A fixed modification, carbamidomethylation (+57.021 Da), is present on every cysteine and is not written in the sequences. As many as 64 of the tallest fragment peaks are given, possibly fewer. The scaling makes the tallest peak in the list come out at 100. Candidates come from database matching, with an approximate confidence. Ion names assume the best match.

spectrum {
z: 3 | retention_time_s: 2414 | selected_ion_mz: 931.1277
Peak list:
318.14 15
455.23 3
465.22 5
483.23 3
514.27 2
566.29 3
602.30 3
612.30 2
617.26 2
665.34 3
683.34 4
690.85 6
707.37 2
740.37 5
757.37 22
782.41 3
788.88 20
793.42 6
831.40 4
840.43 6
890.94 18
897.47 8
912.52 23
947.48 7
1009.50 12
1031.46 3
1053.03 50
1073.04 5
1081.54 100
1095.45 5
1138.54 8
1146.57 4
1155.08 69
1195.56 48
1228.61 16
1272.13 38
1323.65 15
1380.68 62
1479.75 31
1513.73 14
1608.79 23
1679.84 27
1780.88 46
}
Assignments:
- 566.29: y4
- 793.42: y6
- 1009.50: y8
- 1138.54: y9
- 1195.56: y10
- 1323.65: y11
- 1380.68: y12
- 690.85: y12(2+)
- 1479.75: y13
- 740.37: y13(2+)
- 1608.79: y14
- 1679.84: y15
- 840.43: y15(2+)
- 1780.88: y16
- 890.94: y16(2+)
- 947.48: y17(2+)
- 1053.03: y19(2+)
- 1081.54: y20(2+)
- 1155.08: y21(2+)
- 1228.61: y22(2+)
- 1272.13: y23(2+)
- 831.40: y15-H2O(2+)
- 1073.04: y20-NH3(2+)
- 1146.57: y21-NH3(2+)
- 318.14: b3-H2O
- 465.22: b4-H2O
Putative IDs:
1) FTSFFGPNITAEVGKGESENLYEVR (0.99)
Chemical formula: C126H187N31O41
Mass error: +4.0 ppm
Cleavages seen: 17 of 24
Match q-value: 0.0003
Measured neutral mass: 2790.361 Da
Order taken from the database: F1-T2, P7-N8, S18-E19, N20-L21, Y22-R25

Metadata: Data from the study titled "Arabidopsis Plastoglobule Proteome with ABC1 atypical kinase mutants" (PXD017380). Sample organism: Arabidopsis thaliana. Sample conditions: strain: Col-0; time: 2.5 weeks growth; medium: soil, 16 hour photoperiod. Enzyme used for proteolysis: trypsin. Mass spectrometer: Q Exactive.